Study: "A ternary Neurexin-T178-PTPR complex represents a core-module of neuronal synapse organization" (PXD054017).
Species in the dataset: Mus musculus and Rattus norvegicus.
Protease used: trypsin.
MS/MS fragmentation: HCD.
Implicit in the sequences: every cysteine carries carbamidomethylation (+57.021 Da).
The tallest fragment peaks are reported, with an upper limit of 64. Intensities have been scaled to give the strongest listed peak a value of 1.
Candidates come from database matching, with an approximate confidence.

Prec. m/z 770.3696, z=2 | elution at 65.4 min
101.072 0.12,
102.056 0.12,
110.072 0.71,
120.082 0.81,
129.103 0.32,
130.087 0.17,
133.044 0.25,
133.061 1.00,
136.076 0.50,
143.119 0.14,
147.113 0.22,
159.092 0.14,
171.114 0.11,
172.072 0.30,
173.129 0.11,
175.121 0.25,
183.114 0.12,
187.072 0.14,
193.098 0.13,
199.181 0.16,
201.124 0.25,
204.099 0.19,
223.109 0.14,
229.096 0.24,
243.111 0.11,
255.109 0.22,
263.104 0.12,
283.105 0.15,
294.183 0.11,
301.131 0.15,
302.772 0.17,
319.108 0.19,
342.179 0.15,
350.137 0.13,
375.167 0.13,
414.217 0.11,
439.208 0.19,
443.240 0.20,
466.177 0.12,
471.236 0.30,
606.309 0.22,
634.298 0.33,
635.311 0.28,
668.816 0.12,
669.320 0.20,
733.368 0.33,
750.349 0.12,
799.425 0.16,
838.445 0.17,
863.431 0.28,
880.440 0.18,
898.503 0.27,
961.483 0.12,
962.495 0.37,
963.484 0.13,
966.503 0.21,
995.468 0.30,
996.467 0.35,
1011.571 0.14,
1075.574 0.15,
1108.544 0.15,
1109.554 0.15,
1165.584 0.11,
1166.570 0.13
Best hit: GYLHYVFDLGNGAN
Conf.: confident
Formula: C71H98N18O21; Calculated monoisotopic mass: 1538.7154 Da; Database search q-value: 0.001; Precursor neutral mass: 1538.725 Da; Cleavage: one end was not made by the enzyme
What each peak is:
| m/z | ion |
|---|---|
| 133.061 | y1 |
| 120.082 | F immonium |
| 110.072 | H immonium |
| 136.076 | Y immonium |
| 996.467 | b8 isotope |
| 733.368 | b6 |
| 634.298 | b5 |
| 995.468 | b8 |
| 471.236 | b4 |
| 229.096 | int(GNG) |
| 606.309 | a5 |
| 443.240 | a4 |
| 204.099 | y2 |
| 880.440 | b7 |
| 1109.554 | b9 isotope |
| 1108.544 | b9 |
| 342.179 | int(LGNG) |
| 187.072 | y2-NH3 |
| 375.167 | y4 |
| 193.098 | a2 |
| 668.816 | b12²⁺ |
| 243.111 | y3-H2O |
| 414.217 | int(YLH) |
| 1165.584 | b10 |